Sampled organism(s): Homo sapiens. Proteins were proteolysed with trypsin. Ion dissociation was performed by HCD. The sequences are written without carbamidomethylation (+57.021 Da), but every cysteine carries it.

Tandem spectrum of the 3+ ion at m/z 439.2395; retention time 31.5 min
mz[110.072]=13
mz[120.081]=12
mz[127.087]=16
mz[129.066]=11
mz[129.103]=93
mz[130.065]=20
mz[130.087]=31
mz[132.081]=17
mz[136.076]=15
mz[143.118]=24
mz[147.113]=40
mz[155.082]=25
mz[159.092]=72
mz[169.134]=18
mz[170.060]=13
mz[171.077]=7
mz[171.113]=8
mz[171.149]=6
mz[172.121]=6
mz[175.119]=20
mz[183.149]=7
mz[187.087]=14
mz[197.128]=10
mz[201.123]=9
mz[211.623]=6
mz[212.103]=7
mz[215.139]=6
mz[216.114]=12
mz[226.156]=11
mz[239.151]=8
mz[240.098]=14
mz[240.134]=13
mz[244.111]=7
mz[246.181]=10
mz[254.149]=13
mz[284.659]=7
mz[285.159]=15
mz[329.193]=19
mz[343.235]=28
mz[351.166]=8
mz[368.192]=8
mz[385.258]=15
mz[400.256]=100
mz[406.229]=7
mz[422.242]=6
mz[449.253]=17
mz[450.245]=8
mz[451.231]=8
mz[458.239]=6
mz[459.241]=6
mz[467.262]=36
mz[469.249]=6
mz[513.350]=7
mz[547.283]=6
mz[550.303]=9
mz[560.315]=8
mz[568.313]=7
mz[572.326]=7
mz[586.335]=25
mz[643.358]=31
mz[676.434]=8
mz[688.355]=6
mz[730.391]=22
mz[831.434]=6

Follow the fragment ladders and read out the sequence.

The precursor, m/z 439.2395 with charge state 3+, has neutral mass 1314.697 Da.

y ions, from the C-terminus, starting at water plus a proton (19.018):
y1 147.113: +128.095 = K
y2 246.181: +99.068 = V
y3 343.235: +97.054 = P
y4 400.256: +57.021 = G
y5 586.335: +186.079 = W
y6 643.358: +57.023 = G
y7 730.391: +87.033 = S
y8 831.434: +101.043 = T
Subtract the last y ion from the whole peptide (MH+): 484.27 = an open gap

So far the sequence reads <gap 484.27>TSGWGPVK, with masses in place of the unread parts.

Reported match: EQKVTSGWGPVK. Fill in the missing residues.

484.27 Da is EQKV, whose residues add up to 484.265.
Its calculated mass is 1314.693 Da, and the precursor gives 1314.697.

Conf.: confident
What each peak is: 127.087 int(GP-CO), 129.103 y1-H2O, 130.087 y1-NH3, 147.113 y1, 155.082 int(GP), 159.092 imm(W), 169.134 int(PV-CO), 172.121 y3++, 197.128 int(PV), 201.123 int(VT), 240.098 b2-H2O, 246.181 y2, 254.149 int(GPV), 284.659 b5-H2O++, 285.159 y5-NH3++, 343.235 y3, 368.192 b3-H2O, 400.256 y4, 467.262 b4-H2O, 568.313 b5-H2O, 586.335 y5, 643.358 y6, 730.391 y7, 831.434 y8